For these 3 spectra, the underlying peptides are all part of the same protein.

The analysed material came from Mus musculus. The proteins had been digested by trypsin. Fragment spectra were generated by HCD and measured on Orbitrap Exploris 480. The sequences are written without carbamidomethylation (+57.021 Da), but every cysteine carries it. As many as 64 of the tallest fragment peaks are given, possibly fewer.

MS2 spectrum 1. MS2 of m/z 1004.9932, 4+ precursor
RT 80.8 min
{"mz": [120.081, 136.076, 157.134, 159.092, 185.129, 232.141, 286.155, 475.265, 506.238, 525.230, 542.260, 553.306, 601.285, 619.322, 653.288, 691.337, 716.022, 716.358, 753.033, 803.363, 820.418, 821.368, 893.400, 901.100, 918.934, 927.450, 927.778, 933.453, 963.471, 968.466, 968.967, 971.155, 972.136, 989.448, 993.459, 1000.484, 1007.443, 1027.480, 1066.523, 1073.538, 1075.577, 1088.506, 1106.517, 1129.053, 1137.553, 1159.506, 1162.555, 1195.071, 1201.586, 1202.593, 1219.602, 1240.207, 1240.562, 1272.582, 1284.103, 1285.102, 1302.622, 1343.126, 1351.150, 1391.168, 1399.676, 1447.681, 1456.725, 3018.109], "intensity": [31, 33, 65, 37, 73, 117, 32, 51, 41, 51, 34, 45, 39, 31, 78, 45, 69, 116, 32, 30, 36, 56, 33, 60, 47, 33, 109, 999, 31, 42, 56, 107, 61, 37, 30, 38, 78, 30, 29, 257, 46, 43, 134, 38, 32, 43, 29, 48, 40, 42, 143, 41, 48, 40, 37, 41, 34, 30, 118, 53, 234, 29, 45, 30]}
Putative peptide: LDGSEVGYWVLPPSQDQPLVEANHLLHESDTDKDGR (0.99)
Ion assignments:
933.453: y25+++
1073.538: y19++
1399.676: y25++
1219.602: b11
1106.517: b10
1351.150: y24++
232.141: y2
716.358: y19+++ iso1
971.155: y26+++
1007.443: b9
653.288: internal PPSQDQ
716.022: y19+++
901.100: y24+++
968.967: y17++ iso1
821.368: b8
1391.168: y25-NH3++
475.265: y4
525.230: internal PPSQD
1195.071: y21++
918.934: y16++
691.337: y6
1159.506: y10
1088.506: b10-H2O
1202.593: b11-H2O iso1
968.466: y17++
506.238: internal VGYW
1272.582: y11
1201.586: b11-H2O
601.285: b6
1000.484: prec-H2O++++
1129.053: y20-NH3++
989.448: b9-H2O
159.092: y4+++
1302.622: y23++
136.076: immonium Y
893.400: y8
1137.553: y20++
286.155: internal WV
803.363: b8-H2O

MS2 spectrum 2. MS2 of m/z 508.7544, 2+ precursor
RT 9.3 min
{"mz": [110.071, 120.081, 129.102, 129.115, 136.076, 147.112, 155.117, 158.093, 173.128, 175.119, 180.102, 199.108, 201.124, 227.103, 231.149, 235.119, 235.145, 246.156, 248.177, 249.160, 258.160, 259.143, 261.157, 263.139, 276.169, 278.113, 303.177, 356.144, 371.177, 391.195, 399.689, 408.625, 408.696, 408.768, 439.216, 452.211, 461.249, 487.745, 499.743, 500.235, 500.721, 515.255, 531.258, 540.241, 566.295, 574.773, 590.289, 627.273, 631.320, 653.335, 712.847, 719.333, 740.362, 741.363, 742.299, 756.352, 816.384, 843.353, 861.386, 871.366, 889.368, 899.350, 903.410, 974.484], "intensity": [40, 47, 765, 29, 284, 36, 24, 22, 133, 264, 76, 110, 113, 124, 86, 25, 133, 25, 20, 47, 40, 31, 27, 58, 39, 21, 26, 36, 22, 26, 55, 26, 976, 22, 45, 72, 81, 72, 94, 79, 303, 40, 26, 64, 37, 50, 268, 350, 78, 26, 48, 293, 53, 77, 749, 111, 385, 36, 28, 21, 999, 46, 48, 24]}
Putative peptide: LSPEESQAR (0.99)
Ion assignments:
408.696: y7++
816.384: y7
719.333: y6
590.289: y5
175.119: y1
173.128: a2
201.124: b2
499.743: prec-H2O++
461.249: y4
452.211: y8++
399.689: y7-H2O++
903.410: y8
356.144: internal PEE
129.115: immonium R
246.156: y2
158.093: y1-NH3
Probable second peptide in the scan: KFDSSYDR (2+, m/z 509.24): b2 276.169, b3 391.195, y4 540.241, y5 627.273, y6 742.299, b7 843.353, y7 889.368

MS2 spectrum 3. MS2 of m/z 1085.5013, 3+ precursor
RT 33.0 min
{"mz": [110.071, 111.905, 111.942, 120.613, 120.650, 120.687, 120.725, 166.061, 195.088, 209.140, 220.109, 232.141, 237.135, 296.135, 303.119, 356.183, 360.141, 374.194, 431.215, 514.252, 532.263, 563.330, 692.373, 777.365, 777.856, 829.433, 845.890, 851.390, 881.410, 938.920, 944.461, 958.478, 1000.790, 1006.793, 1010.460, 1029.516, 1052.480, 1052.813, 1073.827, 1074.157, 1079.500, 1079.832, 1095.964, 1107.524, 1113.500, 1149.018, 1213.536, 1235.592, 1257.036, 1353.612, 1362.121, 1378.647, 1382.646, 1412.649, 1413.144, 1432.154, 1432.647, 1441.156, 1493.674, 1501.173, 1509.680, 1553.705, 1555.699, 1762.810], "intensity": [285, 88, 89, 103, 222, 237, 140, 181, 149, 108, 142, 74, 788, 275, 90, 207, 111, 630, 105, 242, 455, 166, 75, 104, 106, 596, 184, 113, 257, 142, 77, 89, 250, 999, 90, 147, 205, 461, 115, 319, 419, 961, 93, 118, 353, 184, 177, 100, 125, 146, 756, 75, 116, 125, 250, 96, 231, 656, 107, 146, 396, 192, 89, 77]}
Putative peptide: VHHGTPLSEAPHDDAHGNFQYDHEAFLGR (0.99)
Ion assignments:
1006.793: y27+++
1079.832: prec-NH3+++
237.135: b2
1362.121: y24++
1441.156: y26++
374.194: b3
829.433: b8
1052.813: y28+++ iso1
532.263: b5
1079.500: prec-H2O+++
1509.680: y27++
1113.500: y19++
110.071: immonium H
296.135: internal HGT
881.410: y15++
1413.144: y25++ iso1
514.252: b5-H2O
1432.647: y26-NH3++
356.183: b3-H2O
1052.480: y28+++
1553.705: y13
845.890: y14++
1149.018: y20++
1213.536: b22++
563.330: y5
195.088: internal HG
1029.516: b10
1353.612: y24-NH3++
1501.173: y27-NH3++
938.920: y16++
1412.649: y25++
1257.036: y22++
1107.524: y9
1382.646: y11
851.390: b16++
209.140: a2
1493.674: b14
431.215: b4
777.365: y13++
1235.592: y10
1432.154: y26-H2O++
1010.460: b19++
958.478: b9
944.461: y8
1378.647: b13
692.373: y6
232.141: y2

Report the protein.
Reticulocalbin-3 (Rcn3, Q8BH97).

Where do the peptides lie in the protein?
VHHGTPLSEAPHDDAHGNFQYDHEAFLGR (34-62), LSPEESQAR (71-79), LDGSEVGYWVLPPSQDQPLVEANHLLHESDTDKDGR (261-296).

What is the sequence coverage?
They cover 74 of 328 residues (23%).